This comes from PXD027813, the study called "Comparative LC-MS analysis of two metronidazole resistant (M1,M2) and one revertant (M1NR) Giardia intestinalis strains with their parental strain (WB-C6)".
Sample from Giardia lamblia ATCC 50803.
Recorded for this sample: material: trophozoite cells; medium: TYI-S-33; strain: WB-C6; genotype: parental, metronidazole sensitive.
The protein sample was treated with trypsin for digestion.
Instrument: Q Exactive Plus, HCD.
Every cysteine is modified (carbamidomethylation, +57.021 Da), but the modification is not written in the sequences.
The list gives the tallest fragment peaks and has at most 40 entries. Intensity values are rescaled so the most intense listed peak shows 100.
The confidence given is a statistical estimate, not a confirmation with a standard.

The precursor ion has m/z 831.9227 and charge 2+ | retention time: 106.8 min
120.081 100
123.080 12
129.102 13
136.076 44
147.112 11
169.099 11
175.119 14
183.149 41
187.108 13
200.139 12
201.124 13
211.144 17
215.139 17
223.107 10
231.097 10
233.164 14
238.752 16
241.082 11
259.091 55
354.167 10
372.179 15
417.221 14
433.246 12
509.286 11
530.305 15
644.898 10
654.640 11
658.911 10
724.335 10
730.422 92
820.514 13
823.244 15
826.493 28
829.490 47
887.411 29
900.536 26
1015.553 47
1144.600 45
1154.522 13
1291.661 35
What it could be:
1) EELFEDAVSLLNQR (99%)
Modifications: none | Calculated monoisotopic mass: 1661.8261 Da | Matched intensity: 61% | Bond coverage: 10 of 13 | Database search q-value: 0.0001 | Protein match: Uncharacterized protein (GL50803_0013651, A0A644EZ44) | Protein positions: 78-91 | Taxon: Giardia intestinalis | Measured neutral mass: 1661.831 Da | Order not shown by the fragments: S9-L10, N12-Q13
Peak labels: 175.119 y1 +R; 417.221 y3 +NQ; 530.305 y4 +L; 730.422 y6 +SL; 829.490 y7 +V; 900.536 y8 +A; 1015.553 y9 +D; 1144.600 y10 +E; 1291.661 y11 +F; 259.091 b2 +EE; 372.179 b3 +L; 241.082 b2-H2O; 354.167 b3-H2O; 231.097 a2; 169.099 int(VS-H2O); 187.108 int(VS); 201.124 int(SL); 120.081 imm F